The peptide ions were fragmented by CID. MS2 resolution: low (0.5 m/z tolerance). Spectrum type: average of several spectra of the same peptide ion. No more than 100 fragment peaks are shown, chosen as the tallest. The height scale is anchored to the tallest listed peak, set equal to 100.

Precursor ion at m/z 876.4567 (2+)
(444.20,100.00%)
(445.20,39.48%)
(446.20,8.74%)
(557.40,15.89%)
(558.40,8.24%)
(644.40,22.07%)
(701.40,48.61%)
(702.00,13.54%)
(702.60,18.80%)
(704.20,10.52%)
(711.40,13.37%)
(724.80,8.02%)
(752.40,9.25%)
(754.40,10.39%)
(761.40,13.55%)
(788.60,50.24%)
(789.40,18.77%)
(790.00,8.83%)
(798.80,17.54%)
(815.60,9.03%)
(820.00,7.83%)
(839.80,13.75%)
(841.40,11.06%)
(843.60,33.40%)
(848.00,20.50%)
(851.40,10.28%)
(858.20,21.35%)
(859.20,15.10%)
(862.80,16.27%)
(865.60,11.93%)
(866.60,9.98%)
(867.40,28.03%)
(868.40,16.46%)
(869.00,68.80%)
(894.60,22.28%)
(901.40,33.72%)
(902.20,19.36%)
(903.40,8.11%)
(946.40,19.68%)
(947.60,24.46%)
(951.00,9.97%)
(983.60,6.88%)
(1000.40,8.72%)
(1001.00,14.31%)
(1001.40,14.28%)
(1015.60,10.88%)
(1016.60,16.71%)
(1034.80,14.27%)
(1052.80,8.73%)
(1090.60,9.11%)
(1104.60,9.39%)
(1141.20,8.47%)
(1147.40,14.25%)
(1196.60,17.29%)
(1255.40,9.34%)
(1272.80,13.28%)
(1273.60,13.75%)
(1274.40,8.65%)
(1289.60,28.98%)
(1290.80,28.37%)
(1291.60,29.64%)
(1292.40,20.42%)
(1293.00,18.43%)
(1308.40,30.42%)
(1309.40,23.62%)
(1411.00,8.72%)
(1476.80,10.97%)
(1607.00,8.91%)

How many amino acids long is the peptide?
It contains 17 residues.

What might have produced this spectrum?
LTESSSFVLSGSLPAEK
Reliability: secure

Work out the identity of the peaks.
y4	444.20
y4 M+1	445.20
y5	557.40
y6	644.40
y7	701.40
b7	752.40
y8	788.60
y8 M+1	789.40
y16^2	820.00
b8	851.40
precursor-18^2	867.40
y9	901.40
b9-18	946.40
y10-17	983.60
y10	1000.40
b11-18	1090.60
b13	1308.40
b13 M+1	1309.40
b15	1476.80

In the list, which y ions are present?
y4, y5, y6, y7, y8, y9, y10 and y16.

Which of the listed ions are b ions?
b7, b8, b13 and b15.

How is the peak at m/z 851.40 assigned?
m/z 851.40 corresponds to b8, i.e. the first 8 residues (LTESSSFV), charge 1+.